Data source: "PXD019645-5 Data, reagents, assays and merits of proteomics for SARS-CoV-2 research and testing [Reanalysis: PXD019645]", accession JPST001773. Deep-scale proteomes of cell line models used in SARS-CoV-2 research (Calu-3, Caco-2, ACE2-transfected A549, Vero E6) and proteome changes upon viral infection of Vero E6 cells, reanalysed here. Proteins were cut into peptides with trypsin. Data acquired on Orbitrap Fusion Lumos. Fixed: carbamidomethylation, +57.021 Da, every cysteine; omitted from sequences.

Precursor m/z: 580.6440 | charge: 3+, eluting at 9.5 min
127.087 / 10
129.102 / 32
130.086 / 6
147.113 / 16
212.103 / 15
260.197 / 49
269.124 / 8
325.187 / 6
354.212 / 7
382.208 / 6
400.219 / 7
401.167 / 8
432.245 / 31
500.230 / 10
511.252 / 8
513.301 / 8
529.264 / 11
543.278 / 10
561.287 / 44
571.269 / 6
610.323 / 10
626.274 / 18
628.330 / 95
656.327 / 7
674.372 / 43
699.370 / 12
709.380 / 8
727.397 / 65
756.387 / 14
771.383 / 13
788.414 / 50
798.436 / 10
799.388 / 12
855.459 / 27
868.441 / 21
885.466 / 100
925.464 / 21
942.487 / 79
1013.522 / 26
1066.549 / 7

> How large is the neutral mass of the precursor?
From (m/z − 1.00728) × 3 we get 1738.910 Da.

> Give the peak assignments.
- y8+, 885.466
- b6+, 628.330
- y9+, 942.487
- b7+, 727.397
- y7+, 788.414
- y2+, 260.197
- y5+, 561.287
- y6+, 674.372
- y1-H2O+, 129.102
- y4+, 432.245
- b9+, 855.459
- y10+, 1013.522
- y9-NH3+, 925.464
- y8-NH3+, 868.441
- int PNLEGD, 626.274
- y1+, 147.113
- int PN, 212.103
- y7-NH3+, 771.383
- b6-H2O+, 610.323
- b8+, 798.436
- y5-H2O+, 543.278
- int PNLEG, 511.252
- int GPN, 269.124
- b5+, 513.301
- b7-H2O+, 709.380
- int GDLD, 401.167
- b11+, 1066.549
- b4+, 400.219
- int PNL, 325.187
- b4-H2O+, 382.208
- y1-NH3+, 130.086

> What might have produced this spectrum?
VKGDLDVAGPNLEGDLK
Reliability: confident